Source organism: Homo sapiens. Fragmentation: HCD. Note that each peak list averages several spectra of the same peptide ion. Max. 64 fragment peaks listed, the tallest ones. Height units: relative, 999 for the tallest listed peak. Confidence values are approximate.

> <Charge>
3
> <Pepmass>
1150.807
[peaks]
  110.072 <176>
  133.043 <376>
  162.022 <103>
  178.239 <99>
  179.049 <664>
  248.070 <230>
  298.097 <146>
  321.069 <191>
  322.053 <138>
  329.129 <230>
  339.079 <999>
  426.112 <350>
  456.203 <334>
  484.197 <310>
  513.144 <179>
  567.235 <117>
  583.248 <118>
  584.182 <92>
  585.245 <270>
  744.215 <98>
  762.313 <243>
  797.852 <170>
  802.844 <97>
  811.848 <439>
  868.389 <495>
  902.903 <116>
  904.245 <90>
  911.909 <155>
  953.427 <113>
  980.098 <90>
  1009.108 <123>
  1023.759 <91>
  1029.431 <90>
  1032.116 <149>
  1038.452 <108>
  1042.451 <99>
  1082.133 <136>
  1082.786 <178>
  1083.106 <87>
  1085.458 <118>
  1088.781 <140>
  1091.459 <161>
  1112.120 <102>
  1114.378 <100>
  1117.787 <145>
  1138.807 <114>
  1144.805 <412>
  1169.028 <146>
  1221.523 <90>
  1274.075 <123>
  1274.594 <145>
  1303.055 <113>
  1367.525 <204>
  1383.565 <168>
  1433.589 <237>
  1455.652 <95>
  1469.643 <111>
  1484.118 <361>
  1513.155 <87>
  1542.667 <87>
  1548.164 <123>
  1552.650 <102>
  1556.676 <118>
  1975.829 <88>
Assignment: VSC(+57.02)HTTC(+57.02)YRPTC(+57.02)VISTC(+57.02)PRPLC(+57.02)C(+57.02)ASSC(+57.02)C(+57.02) (confidence 99%)
Intensity explained: 77%
Identified fragments:
* 179.049 = y1
* 339.079 = y2
* 426.112 = y3
* 513.144 = y4
* 584.182 = y5
* 744.215 = y6
* 904.245 = y7
* 1114.378 = y9
* 1367.525 = y11
* 1221.523 = y20^2
* 1303.055 = y21^2
* 1433.589 = y23^2
* 1484.118 = y24^2
* 1552.650 = y25^2
* 1088.781 = y26^3
* 1117.787 = y27^3
* 484.197 = b4
* 585.245 = b5
* 583.248 = b9^2
* 762.313 = b12^2
* 811.848 = b13^2
* 868.389 = b14^2
* 911.909 = b15^2
* 1042.451 = b17^2
* 1169.028 = b19^2
* 1469.643 = b24^2
* 1513.155 = b25^2
* 1556.676 = b26^2
* 321.069 = y2-H2O
* 329.129 = b3-H2O
* 567.235 = b5-H2O
* 802.844 = b13-H2O^2
* 902.903 = b15-H2O^2
* 953.427 = b16-H2O^2
* 1548.164 = b26-NH3^2
* 456.203 = a4
* 1144.805 = precursor-H2O^3
* 248.070 = int SC(+57.02)
* 298.097 = int C(+57.02)H
* 110.072 = Imm-H
* 133.043 = Imm-C(cam)